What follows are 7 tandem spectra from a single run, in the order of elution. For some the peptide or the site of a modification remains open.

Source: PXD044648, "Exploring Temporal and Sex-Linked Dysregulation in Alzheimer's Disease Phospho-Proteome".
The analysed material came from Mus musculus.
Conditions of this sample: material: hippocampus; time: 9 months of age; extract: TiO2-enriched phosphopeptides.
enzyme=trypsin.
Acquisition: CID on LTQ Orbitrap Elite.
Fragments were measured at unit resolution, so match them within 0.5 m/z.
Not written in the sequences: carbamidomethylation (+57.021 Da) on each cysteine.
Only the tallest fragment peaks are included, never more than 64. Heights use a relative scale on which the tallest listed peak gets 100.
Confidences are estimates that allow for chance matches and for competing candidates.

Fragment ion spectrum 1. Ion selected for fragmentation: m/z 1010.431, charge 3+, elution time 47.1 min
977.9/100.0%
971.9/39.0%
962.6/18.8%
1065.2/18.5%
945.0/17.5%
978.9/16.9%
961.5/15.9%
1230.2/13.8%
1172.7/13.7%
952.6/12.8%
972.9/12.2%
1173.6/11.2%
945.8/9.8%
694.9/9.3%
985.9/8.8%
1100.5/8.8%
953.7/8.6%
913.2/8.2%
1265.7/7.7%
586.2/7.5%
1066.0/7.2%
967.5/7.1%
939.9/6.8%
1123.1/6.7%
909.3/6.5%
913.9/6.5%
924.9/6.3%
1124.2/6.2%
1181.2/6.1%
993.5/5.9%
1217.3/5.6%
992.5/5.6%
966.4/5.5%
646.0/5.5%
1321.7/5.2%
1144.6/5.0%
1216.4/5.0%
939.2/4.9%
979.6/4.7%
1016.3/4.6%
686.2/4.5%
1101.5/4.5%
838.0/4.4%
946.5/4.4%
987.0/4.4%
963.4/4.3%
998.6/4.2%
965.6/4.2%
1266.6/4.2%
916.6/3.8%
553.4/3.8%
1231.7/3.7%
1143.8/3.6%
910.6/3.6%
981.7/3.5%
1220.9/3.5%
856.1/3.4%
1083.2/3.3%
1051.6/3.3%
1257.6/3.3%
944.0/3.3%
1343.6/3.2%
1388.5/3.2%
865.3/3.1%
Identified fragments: 686.2 = b(6), 694.9 = y(14)^2, 909.3 = y(9), 939.9 = b(19)-H3PO4^2, 971.9 = y(19)-H2O^2, 977.9 = precursor-H3PO4^3, 998.6 = b(10), 1065.2 = y(21)^2, 1083.2 = b(23)-H3PO4^2, 1100.5 = y(22)^2, 1172.7 = y(24)^2, 1181.2 = y(25)-H3PO4^2, 1230.2 = y(25)^2, 1257.6 = b(26)-H3PO4^2, 1265.7 = y(26)^2, 1388.5 = y(14)
Call: EELQAN(deam)GSAPAADKEEPAS(ph)GSAAT(ph)PAAAEK
Reliability: very likely, 90%
Close rivals: -
Formula: C118H191N33O56P2

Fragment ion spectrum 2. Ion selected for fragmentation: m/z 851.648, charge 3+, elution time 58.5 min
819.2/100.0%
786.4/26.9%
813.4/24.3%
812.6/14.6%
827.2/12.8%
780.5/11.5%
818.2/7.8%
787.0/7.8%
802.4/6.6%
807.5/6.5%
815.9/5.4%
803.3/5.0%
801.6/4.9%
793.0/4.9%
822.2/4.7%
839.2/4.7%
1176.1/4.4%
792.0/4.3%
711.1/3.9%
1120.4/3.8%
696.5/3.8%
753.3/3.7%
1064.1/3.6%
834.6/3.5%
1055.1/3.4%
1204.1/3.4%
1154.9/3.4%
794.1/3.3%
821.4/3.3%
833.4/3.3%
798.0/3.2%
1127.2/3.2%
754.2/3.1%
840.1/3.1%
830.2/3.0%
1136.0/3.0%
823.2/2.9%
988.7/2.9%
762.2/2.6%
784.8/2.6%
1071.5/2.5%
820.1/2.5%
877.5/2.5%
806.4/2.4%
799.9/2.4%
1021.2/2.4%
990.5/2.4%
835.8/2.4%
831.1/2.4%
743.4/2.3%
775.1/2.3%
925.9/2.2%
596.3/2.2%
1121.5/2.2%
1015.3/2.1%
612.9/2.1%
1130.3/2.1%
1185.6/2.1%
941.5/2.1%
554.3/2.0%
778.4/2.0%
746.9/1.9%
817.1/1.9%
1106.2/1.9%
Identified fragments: none
Call: unknown

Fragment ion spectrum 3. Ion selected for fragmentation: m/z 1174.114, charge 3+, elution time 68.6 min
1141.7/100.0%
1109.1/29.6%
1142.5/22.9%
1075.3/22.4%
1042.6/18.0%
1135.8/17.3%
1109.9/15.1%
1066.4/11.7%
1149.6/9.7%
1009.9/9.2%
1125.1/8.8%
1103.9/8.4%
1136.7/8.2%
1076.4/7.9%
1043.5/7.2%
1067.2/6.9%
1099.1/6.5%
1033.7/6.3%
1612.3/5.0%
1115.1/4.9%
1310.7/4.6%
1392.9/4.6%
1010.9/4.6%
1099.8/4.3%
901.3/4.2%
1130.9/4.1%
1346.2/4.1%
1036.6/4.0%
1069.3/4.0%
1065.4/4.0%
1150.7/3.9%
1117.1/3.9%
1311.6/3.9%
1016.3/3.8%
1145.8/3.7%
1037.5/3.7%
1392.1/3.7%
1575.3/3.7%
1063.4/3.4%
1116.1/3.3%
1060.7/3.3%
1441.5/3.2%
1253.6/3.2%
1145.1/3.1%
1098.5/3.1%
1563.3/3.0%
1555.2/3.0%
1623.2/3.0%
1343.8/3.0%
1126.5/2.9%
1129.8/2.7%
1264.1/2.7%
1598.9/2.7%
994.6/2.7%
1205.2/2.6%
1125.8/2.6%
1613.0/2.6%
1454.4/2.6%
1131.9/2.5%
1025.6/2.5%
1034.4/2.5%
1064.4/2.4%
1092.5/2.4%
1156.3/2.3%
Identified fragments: 901.3 = y(8), 994.6 = b(9), 1009.9 = y(16)^2, 1016.3 = y(9), 1042.6 = y(26)-H3PO4^3 or y(25)^3, 1075.3 = y(26)^3, 1141.7 = precursor-H3PO4^3, 1264.1 = y(20)^2, 1441.5 = y(23)^2
Call: LLAPEDVKQS(ph)PDEFCHS(ph)DFEDASQGS(ph)DTR
Reliability: toss-up, 45%
Close rivals: LLAPEDVKQS(ph)PDEFCHS(ph)DFEDAS(ph)QGSDTR (long shot, 35%); LLAPEDVKQS(ph)PDEFCHS(ph)DFEDASQGSDT(ph)R (long shot, 15%)

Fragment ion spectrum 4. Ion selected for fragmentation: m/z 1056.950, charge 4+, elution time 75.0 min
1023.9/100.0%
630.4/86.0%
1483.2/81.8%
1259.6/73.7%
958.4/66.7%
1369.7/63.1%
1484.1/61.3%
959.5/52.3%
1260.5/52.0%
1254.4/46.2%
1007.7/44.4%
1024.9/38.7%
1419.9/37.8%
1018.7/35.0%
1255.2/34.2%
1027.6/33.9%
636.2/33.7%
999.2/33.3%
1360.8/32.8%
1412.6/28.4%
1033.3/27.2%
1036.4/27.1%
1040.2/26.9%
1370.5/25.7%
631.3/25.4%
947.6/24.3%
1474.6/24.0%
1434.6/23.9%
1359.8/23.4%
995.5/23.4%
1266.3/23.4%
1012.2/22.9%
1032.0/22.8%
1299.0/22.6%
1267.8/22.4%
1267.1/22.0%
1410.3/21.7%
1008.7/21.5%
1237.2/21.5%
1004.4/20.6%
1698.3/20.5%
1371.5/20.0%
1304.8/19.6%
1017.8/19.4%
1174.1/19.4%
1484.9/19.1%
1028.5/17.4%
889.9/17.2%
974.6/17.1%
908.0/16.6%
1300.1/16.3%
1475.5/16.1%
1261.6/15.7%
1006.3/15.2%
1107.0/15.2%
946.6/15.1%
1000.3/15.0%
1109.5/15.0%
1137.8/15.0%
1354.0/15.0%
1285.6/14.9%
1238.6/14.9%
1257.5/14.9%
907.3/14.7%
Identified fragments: 630.4 = y(10)^2, 1040.2 = b(18)^2, 1109.5 = b(10), 1254.4 = b(22)^2, 1259.6 = y(10), 1260.5 = y(10) 13C, 1354.0 = y(22)^2, 1369.7 = b(24)^2, 1483.2 = b(26)^2
Call: YGTELNQGDMKPPSY(ph)DSDEGNETEVQPQQNSQLMWK at M+1
Reliability: long shot, 30%
Close rivals: YGTELNQGDMKPPS(ph)YDSDEGNETEVQPQQNSQLMWK at M+1 (long shot, 15%); YGTELNQGDMKPPSYDS(ph)DEGNETEVQPQQN(deam)SQLMWK (long shot, 10%); YGTELNQGDMKPPSYDS(ph)DEGNETEVQPQQNSQLMWK at M+1 (long shot, 10%)

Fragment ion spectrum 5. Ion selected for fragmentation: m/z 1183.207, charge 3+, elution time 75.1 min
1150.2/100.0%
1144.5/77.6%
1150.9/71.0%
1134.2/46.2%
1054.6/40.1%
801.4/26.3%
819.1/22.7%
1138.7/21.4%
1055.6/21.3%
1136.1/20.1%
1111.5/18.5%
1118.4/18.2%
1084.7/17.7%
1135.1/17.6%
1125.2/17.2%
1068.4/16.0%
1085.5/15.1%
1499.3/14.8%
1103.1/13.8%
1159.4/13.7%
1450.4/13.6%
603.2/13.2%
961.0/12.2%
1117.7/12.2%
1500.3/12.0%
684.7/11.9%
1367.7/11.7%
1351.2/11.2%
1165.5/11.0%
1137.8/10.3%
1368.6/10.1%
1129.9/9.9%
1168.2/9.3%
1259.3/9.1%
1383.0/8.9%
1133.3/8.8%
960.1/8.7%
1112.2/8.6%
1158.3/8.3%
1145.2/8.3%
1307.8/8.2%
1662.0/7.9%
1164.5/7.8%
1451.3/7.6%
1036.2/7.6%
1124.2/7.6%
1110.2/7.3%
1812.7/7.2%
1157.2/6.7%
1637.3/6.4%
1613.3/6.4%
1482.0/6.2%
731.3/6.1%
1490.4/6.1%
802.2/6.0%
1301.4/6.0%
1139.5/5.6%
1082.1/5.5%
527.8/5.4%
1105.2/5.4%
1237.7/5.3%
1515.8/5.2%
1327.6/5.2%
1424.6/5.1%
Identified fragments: 527.8 = y(9)^2, 603.2 = y(5), 684.7 = y(12)^2, 731.3 = y(6), 819.1 = y(15)^2, 1054.6 = y(9), 1055.6 = y(9) 13C, 1118.4 = y(21)-H3PO4^2, 1134.2 = b(32)^3, 1150.2 = precursor-H3PO4^3, 1259.3 = y(23)^2, 1307.8 = y(24)^2, 1327.6 = b(13), 1351.2 = y(25)^2, 1367.7 = y(12), 1368.6 = y(12) 13C, 1450.4 = y(28)-H3PO4^2 or y(27)^2, 1490.4 = y(28)-H2O^2, 1499.3 = y(28)^2, 1662.0 = y(31)^2, 1812.7 = b(18)-H3PO4
Call: HSGTS(ph)PQASPALLTEEGS(ph)PTAPTDPILKPEETK at M+1
Reliability: long shot, 35%
Close rivals: HSGT(ph)SPQ(deam)ASPALLTEEGS(ph)PTAPTDPILKPEETK (long shot, 20%); HS(ph)GTSPQASPALLTEEGS(ph)PTAPTDPILKPEETK at M+1 (long shot, 10%); HSGTS(ph)PQASPALLT(ph)EEGSPTAPTDPILKPEETK at M+1 (long shot, 5%)

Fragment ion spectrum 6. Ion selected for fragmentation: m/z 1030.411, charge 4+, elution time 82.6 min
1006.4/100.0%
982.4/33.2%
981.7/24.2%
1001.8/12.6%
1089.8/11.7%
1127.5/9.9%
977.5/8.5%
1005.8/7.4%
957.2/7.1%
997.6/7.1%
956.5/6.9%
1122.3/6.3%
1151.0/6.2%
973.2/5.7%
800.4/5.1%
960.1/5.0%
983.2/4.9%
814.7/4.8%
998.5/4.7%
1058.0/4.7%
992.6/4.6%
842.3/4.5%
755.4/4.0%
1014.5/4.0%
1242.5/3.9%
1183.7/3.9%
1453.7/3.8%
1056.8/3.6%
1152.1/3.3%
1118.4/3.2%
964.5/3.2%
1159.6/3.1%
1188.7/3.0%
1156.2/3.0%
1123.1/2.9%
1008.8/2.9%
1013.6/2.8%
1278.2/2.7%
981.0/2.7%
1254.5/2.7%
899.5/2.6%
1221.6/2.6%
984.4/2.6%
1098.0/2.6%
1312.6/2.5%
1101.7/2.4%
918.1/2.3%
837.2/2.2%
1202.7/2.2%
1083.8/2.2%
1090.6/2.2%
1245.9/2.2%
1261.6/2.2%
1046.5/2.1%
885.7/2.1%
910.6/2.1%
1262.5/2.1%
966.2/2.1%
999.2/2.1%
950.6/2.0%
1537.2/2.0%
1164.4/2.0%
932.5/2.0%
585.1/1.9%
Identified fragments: 755.4 = b(7), 977.5 = b(19)^2, 1006.4 = precursor-H3PO4^4, 1046.5 = b(10), 1089.8 = y(27)^3 or y(28)-H3PO4^3, 1127.5 = y(29)-H3PO4^3, 1537.2 = y(25)^2
Call: SPLCLALPGHPGALEGRPEEDEDT(ph)EDS(ph)EES(ph)DEELR
Reliability: long shot, 35%
Close rivals: S(ph)PLCLALPGHPGALEGRPEEDEDTEDS(ph)EES(ph)DEELR (long shot, 25%); S(ph)PLCLALPGHPGALEGRPEEDEDT(ph)EDSEES(ph)DEELR (long shot, 10%)

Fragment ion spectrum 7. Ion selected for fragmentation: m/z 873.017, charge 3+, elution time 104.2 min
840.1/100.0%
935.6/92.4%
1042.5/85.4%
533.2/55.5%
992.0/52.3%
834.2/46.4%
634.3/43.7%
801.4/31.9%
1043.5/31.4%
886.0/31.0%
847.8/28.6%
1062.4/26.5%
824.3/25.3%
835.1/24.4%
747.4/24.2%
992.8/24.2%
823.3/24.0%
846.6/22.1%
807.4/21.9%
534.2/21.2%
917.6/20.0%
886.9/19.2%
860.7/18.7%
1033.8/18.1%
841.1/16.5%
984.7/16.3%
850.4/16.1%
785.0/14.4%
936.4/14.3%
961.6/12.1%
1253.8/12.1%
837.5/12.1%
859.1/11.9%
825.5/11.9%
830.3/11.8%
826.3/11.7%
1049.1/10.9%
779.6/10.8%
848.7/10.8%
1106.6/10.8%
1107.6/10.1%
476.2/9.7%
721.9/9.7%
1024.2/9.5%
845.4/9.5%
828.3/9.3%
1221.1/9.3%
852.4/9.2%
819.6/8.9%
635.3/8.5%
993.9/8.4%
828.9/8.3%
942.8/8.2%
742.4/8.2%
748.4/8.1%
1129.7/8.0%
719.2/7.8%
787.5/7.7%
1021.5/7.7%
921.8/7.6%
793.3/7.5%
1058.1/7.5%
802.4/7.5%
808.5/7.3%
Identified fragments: 476.2 = y(4), 533.2 = y(5), 534.2 = y(5) 13C, 634.3 = y(6), 635.3 = y(6) 13C, 719.2 = b(12)-H2O^2, 747.4 = y(7), 748.4 = y(7) 13C, 785.0 = b(13)^2, 801.4 = b(14)-H3PO4^2, 840.1 = precursor-H3PO4^3, 846.6 = y(8), 850.4 = b(14)^2, 886.0 = b(15)^2, 917.6 = y(9), 935.6 = b(16)^2, 992.0 = b(17)^2, 1042.5 = b(18)^2, 1106.6 = b(20)^2
Call: YVEDT(ph)DGSS(ph)PEDLMAVLTGAEEK at M+1
Reliability: toss-up, 40%
Close rivals: YVEDTDGS(ph)S(ph)PEDLMAVLTGAEEK at M+1 (long shot, 35%); Y(ph)VEDTDGSS(ph)PEDLMAVLTGAEEK at M+1 (long shot, 5%); YVEDT(ph)DGS(ph)SPEDLMAVLTGAEEK at M+1 (long shot, 5%)